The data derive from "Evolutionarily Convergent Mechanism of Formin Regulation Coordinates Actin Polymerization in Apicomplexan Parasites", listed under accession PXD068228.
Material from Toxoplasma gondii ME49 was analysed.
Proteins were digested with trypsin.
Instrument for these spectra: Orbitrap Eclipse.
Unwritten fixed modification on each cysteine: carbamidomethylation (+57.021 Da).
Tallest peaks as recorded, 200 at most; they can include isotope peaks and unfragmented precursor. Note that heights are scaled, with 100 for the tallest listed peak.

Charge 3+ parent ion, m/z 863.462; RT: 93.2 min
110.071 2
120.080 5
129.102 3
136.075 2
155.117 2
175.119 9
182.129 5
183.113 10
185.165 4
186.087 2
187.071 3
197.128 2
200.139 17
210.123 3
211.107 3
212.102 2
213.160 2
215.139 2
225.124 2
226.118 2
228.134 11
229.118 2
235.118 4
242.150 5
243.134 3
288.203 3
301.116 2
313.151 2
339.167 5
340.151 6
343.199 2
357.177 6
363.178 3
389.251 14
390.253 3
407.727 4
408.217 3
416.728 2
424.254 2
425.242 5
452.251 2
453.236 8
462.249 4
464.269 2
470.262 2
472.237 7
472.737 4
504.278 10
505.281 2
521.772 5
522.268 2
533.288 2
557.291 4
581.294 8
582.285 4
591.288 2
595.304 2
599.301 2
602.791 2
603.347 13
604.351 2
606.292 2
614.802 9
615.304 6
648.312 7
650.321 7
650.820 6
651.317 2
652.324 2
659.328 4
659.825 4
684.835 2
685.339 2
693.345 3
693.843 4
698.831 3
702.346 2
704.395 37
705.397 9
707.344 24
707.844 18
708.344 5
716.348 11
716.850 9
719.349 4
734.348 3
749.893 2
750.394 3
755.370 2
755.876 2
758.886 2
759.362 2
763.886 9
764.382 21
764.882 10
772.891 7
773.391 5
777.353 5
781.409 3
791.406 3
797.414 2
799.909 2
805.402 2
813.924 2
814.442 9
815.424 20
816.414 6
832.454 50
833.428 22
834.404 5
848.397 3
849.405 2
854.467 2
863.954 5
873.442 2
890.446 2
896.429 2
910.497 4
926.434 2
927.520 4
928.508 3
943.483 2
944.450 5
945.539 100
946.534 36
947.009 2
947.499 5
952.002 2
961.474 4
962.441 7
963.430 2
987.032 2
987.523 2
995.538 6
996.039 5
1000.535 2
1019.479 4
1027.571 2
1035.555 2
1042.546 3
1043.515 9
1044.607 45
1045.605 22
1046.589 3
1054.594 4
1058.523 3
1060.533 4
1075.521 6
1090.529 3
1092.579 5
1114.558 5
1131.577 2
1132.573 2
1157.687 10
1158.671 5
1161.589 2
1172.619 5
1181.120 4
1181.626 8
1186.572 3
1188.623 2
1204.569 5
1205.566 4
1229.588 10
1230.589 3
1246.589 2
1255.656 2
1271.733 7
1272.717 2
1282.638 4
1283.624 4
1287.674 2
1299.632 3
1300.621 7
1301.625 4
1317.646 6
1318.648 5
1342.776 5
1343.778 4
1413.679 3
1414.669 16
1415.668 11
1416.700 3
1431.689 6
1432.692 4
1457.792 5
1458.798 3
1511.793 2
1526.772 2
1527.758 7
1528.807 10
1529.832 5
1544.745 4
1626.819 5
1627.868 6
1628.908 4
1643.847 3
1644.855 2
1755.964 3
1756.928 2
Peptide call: QVEIEPHQVADANLVIQTVDTLR (0.99)
Modified residues: none | Chemical formula: C112H186N32O38 | Calculated mass: 2587.3606 Da | Bond coverage: 21 of 22 | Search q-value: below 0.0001 | Protein match: Dynein heavy chain, cytoplasmic (TGME49_294550, S8FCG7) | Residues: 2669-2691 | Species: Toxoplasma gondii | Measured neutral mass: 2587.364 Da | Order not fixed by the main ion series: Q1-V2
Peaks accounted for:
175.119	y1
288.203	y2
389.251	y3
504.278	y4
603.347	y5
704.395	y6
832.454	y7
416.728	y7^2
945.539	y8
1044.607	y9
1157.687	y10
1271.733	y11
1342.776	y12
1457.792	y13
1755.964	y16
947.009	y17^2
995.538	y18^2
1181.120	y21^2
228.134	b2
357.177	b3
470.262	b4
599.301	b5
961.474	b8
1060.533	b9
1131.577	b10
1317.646	b12
659.328	b12^2
1431.689	b13
716.348	b13^2
772.891	b14^2
1643.847	b15
1756.928	b16
815.424	y7-17
407.727	y7-18^2
408.217	y7-17^2
927.520	y8-18
928.508	y8-17
464.269	y8-18^2
1027.571	y9-17
1511.793	y14-17
987.032	y18-17^2
1172.619	y21-17^2
210.123	b2-18
211.107	b2-17
339.167	b3-18
340.151	b3-17
452.251	b4-18
453.236	b4-17
581.294	b5-18
582.285	b5-17
944.450	b8-17
472.237	b8-18^2
1043.515	b9-17
521.772	b9-18^2
1114.558	b10-17
557.291	b10-18^2
1229.588	b11-17
614.802	b11-18^2
1299.632	b12-18
1300.621	b12-17
650.321	b12-18^2
1413.679	b13-18
1414.669	b13-17
707.344	b13-18^2
1526.772	b14-18
1527.758	b14-17
763.886	b14-18^2
764.382	b14-17^2
1626.819	b15-17
200.139	a2
185.165	internal LV-28
186.087	internal AN
187.071	internal AD
197.128	internal TL-18
213.160	internal LV
215.139	internal TL
225.124	internal EI-18
229.118	internal VE
235.118	internal PH
242.150	internal IQ
243.134	internal EI
301.116	internal DAN
343.199	internal IQT
363.178	internal PHQ
462.249	internal PHQV
533.288	internal PHQVA
648.312	internal PHQVAD
110.071	immonium H
390.253	y3 isotope
472.737	b8-18^2 isotope
505.281	y4 isotope
522.268	b9-18^2 isotope
604.351	y5 isotope
615.304	b11-18^2 isotope
650.820	b12-18^2 isotope
651.317	b12-18^2 2nd isotope
659.825	b12^2 isotope
705.397	y6 isotope
707.844	b13-18^2 isotope
708.344	b13-18^2 2nd isotope
716.850	b13^2 isotope
764.882	b14-17^2 isotope
773.391	b14^2 isotope
946.534	y8 isotope
996.039	y18^2 isotope
1045.605	y9 isotope
1132.573	b10 isotope
1181.626	y21^2 isotope
1230.589	b11-17 isotope
1301.625	b12-17 isotope
1318.648	b12 isotope
1343.778	y12 isotope
1415.668	b13-17 isotope
1432.692	b13 isotope
1458.798	y13 isotope
1644.855	b15 isotope